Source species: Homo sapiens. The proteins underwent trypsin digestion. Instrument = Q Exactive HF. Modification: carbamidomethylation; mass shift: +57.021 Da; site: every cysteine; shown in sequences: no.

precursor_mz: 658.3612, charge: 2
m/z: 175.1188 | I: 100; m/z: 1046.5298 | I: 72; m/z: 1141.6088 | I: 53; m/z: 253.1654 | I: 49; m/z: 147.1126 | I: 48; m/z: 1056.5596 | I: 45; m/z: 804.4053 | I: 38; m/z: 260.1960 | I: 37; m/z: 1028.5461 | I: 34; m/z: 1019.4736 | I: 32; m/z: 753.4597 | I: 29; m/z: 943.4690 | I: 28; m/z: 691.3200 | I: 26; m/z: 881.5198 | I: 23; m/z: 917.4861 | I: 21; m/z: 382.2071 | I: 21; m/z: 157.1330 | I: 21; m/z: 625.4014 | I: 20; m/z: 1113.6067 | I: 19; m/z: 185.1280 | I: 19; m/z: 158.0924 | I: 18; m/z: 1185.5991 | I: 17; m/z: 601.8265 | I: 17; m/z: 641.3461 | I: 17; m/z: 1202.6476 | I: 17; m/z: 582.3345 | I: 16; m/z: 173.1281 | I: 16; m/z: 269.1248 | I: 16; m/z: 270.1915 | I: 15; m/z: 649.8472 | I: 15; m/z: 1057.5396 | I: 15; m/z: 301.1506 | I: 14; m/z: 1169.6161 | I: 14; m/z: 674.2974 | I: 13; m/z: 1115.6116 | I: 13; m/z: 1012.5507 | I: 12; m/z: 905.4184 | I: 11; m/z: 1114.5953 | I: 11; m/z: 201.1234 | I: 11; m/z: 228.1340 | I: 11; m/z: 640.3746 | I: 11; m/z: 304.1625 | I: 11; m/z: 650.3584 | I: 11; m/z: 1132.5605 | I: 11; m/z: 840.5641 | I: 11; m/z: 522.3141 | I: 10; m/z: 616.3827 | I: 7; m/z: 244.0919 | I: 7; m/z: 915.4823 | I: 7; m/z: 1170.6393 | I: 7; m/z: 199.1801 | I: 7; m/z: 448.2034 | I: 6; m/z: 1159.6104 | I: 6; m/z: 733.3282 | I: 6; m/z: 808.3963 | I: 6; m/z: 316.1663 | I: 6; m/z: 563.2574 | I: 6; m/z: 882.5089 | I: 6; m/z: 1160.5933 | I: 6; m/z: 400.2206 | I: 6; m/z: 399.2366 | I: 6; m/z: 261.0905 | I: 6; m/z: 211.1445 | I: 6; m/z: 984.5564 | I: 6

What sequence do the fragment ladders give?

The precursor m/z of 658.3612 at charge 2+ translates to a neutral mass of 1314.708 Da.

The y ladder begins at 19.018 (water plus a proton) and is read from the C-terminus:
y1 175.1188: +156.1010 = R
y2 304.1625: +129.0437 = E
y4 563.2574: +259.0949 = perhaps C(+57.02) + V, or M + Q (order unknown)
y5 691.3200: +128.0626 = Q
y6 804.4053: +113.0853 = L/I
y7 917.4861: +113.0808 = L/I
y8 1046.5298: +129.0437 = E
y9 1202.6476: +156.1178 = R
The gap from the last y ion to the whole peptide (MH+) is 113.07, which corresponds to L/I

The b ions, taken from the N-terminus, build up from a proton (1.007):
b2 270.1915: +269.1842 = perhaps L/I + R (order unknown)
b3 399.2366: +129.0451 = E
b5 625.4014: +226.1648 = maybe L/I + L/I
b6 753.4597: +128.0583 = Q
b7 881.5198: +128.0601 = Q
b8 1012.5507: +131.0309 = M
b9 1141.6088: +129.0581 = E
MH+ less water exceeds the last b ion by 156.10, corresponding to R

Record: peptide IRELLQQMER, matched; mass 1314.708 Da, calculated. The steps do not tell L from I, so the letters chosen there are not shown by the ladders.

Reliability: 99%
Annotation: 175.12 y(1)+ +R | 304.16 y(2)+ +E | 563.26 y(4)+ +QM | 691.32 y(5)+ +Q | 804.41 y(6)+ +L | 917.49 y(7)+ +L | 1046.53 y(8)+ +E | 1202.65 y(9)+ +R | 601.83 y(9)++ | 270.19 b(2)+ +IR | 399.24 b(3)+ +E | 625.40 b(5)+ +LL | 753.46 b(6)+ +Q | 881.52 b(7)+ +Q | 1012.55 b(8)+ +M | 1141.61 b(9)+ +E | 158.09 y(1)-NH3+ | 674.30 y(5)-NH3+ | 1185.60 y(9)-NH3+ | 253.17 b(2)-NH3+ | 382.21 b(3)-NH3+ | 1113.61 a(9)+ | 649.85 p-NH3++ | 261.09 int ME